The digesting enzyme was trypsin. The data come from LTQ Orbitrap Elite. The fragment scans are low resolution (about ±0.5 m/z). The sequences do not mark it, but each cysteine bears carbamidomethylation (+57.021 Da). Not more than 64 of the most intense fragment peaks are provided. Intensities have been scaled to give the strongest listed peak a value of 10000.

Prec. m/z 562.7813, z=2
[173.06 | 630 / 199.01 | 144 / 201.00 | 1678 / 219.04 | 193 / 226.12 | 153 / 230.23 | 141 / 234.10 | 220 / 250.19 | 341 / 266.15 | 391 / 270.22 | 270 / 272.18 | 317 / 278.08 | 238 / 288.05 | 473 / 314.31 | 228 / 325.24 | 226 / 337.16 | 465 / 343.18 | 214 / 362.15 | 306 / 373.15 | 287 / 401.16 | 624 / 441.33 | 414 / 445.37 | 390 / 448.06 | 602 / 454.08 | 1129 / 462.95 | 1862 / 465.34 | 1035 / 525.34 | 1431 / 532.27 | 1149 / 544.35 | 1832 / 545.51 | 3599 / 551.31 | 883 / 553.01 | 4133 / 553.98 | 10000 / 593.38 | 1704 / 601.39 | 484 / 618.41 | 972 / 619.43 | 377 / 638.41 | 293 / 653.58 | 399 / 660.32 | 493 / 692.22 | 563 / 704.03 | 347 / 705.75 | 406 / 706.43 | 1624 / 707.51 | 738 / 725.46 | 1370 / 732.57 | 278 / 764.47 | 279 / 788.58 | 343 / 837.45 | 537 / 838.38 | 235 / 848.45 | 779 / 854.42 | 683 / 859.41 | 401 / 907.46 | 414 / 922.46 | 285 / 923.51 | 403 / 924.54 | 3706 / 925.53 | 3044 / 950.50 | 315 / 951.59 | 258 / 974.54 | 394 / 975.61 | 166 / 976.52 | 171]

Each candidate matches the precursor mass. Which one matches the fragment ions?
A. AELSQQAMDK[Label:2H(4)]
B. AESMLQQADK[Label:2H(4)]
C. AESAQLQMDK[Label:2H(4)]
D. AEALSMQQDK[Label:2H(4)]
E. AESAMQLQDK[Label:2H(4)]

Answer: B, AESMLQQADK[Label:2H(4)].

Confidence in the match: near certain
What each peak is:
| m/z | ion |
|---|---|
| 173.06 | a2 |
| 201.00 | b2 |
| 266.15 | y2 |
| 270.22 | b3-H2O |
| 288.05 | b3 |
| 337.16 | y3 |
| 401.16 | b4-H2O |
| 462.95 | y8++ |
| 465.34 | y4 |
| 532.27 | b5 |
| 553.98 | precursor-H2O++ |
| 593.38 | y5 |
| 660.32 | b6 |
| 706.43 | y6 |
| 707.51 | y6 iso1 |
| 837.45 | y7 |
| 838.38 | y7 iso1 |
| 859.41 | b8 |
| 907.46 | y8-NH3 |
| 924.54 | y8 |
| 974.54 | b9 |
| 975.61 | b9 iso1 |